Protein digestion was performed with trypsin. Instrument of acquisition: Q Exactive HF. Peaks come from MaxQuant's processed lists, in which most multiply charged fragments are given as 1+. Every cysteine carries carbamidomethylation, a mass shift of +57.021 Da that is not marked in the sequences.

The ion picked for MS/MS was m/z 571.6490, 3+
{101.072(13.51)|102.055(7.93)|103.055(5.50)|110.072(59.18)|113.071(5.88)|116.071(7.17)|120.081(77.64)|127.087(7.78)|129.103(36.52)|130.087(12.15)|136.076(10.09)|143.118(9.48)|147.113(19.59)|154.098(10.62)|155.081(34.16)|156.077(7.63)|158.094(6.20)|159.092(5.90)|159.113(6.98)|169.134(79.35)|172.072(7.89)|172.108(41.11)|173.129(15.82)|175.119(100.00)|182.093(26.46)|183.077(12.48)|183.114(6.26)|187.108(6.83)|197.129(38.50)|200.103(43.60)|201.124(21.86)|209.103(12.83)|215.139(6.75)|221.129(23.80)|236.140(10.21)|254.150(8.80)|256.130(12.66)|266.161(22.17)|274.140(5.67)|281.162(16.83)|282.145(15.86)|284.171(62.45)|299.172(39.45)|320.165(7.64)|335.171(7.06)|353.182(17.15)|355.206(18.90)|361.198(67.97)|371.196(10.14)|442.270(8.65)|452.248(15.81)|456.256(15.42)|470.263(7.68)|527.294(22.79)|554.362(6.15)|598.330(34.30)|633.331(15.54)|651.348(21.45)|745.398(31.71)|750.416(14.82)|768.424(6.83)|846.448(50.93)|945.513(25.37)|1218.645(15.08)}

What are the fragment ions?
101.07 a1, 110.07 imm. H, 120.08 imm. F, 129.10 y1-H2O, 130.09 y1-NH3, 147.11 y1, 159.11 internal VS-CO, 169.13 internal VP-CO, 172.11 a2, 173.13 internal VT-CO, 182.09 b2-H2O, 183.08 b2-NH3, 183.11 internal VT-H2O, 187.11 internal VS, 197.13 internal VP, 200.10 b2, 201.12 internal VT, 209.10 internal AH, 256.13 internal VSS-H2O, 266.16 y2-H2O, 274.14 internal VSS, 281.16 b3-H2O, 282.15 b3-NH3, 284.17 y2, 299.17 b3, 355.21 y3, 456.26 y4, 470.26 internal PVSSV, 527.29 y5, 598.33 y6, 651.35 b7-H2O, 745.40 y7, 750.42 b8-H2O, 768.42 b8, 846.45 y8, 945.51 y9, 1218.65 y12

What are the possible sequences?
QAVPVSSVVTFAATAHK (prob. 99%)